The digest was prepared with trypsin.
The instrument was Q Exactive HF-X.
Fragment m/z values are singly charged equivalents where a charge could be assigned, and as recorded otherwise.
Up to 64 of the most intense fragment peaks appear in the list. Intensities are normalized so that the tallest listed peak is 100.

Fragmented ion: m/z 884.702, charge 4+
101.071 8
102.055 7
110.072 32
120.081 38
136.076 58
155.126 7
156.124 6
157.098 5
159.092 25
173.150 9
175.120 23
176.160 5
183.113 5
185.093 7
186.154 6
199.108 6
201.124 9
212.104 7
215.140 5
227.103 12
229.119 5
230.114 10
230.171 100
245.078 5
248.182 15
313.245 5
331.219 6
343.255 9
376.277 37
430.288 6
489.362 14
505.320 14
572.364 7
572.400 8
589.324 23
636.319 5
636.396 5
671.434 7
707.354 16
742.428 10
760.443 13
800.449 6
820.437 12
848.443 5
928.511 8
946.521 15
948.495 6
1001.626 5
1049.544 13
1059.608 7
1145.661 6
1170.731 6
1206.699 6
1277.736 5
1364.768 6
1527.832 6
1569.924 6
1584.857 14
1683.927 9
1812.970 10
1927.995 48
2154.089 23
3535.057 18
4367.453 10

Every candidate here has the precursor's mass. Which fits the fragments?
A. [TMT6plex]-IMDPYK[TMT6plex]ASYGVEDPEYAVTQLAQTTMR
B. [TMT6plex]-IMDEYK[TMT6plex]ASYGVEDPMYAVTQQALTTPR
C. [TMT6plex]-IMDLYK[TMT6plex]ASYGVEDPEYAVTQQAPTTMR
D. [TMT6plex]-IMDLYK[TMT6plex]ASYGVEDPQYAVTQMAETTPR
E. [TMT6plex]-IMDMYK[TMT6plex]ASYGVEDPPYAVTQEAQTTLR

[TMT6plex]-IMDPYK[TMT6plex]ASYGVEDPEYAVTQLAQTTMR, option A.

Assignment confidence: very high, 99%
Assignments:
* 175.120 = y1
* 636.319 = y5
* 707.354 = y6
* 820.437 = y7
* 948.495 = y8
* 1049.544 = y9
* 343.255 = b1
* 589.324 = b3
* 1206.699 = b6
* 1277.736 = b7
* 1364.768 = b8
* 1527.832 = b9
* 1584.857 = b10
* 1683.927 = b11
* 1812.970 = b12
* 1927.995 = b13
* 2154.089 = b15
* 101.071 = imm(Q)
* 102.055 = imm(E)
* 136.076 = imm(Y)
* 230.171 = tag ion